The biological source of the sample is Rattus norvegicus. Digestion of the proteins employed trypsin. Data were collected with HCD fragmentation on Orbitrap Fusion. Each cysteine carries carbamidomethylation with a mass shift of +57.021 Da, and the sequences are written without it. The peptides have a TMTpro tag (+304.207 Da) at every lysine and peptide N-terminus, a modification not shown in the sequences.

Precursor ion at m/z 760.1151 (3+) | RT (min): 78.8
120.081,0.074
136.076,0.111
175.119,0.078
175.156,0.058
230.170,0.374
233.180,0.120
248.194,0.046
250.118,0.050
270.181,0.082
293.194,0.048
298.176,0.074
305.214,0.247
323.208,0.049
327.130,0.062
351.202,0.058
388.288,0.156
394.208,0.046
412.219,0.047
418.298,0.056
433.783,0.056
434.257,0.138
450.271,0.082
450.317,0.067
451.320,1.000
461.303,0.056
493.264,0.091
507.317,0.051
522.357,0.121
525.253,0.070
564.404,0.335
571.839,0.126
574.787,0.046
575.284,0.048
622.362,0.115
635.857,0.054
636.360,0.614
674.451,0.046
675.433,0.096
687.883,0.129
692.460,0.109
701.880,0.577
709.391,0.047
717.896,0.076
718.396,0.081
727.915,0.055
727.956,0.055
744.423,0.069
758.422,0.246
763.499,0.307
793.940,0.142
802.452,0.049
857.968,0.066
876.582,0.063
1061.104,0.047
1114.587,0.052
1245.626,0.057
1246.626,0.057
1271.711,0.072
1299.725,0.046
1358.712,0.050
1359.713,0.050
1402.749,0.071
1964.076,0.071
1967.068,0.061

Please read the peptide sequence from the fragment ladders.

With a charge of 3+, the precursor at m/z 760.1151 amounts to 2277.323 Da as a neutral molecule.

We read the y series from the C-terminus, starting from water plus a proton (19.018):
y1 451.320: +432.302 = K(+304.21)
y2 564.404: +113.084 = L/I
y3 692.460: +128.056 = Q
y4 763.499: +71.039 = A
y5 876.582: +113.083 = L/I
Delta mass, final y ion to intact peptide (MH+): 1401.75 = an unresolved gap

The b ions, taken from the N-terminus, build up from a proton (1.007):
b1 434.257: +433.250 = E with the terminal +304.21
b? 1271.711: +837.454 = an unresolved gap
b? 1402.749: +131.038 = M

So far the sequence reads E(837.454 Da)MLAQLK, with masses in place of the unread parts. Each L may be isoleucine.

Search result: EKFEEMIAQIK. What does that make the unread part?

The gap of 837.454 is K(+304.21)FEE, calculated 837.456.
Total: 2277.322 Da calculated, 2277.323 Da from the precursor.

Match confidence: firm
Ions assigned: 451.320 -> y1; 636.360 -> b5^2; 701.880 -> b6^2; 564.404 -> y2; 763.499 -> y4; 305.214 -> cleaved tag; 758.422 -> b7^2; 793.940 -> b8^2; 434.257 -> b1; 571.839 -> b4^2; 692.460 -> y3; 675.433 -> y3-17; 120.081 -> imm(F); 1271.711 -> b5; 1402.749 -> b6; 857.968 -> b9^2; 876.582 -> y5; 433.783 -> b2^2; 507.317 -> b3^2; 674.451 -> y3-18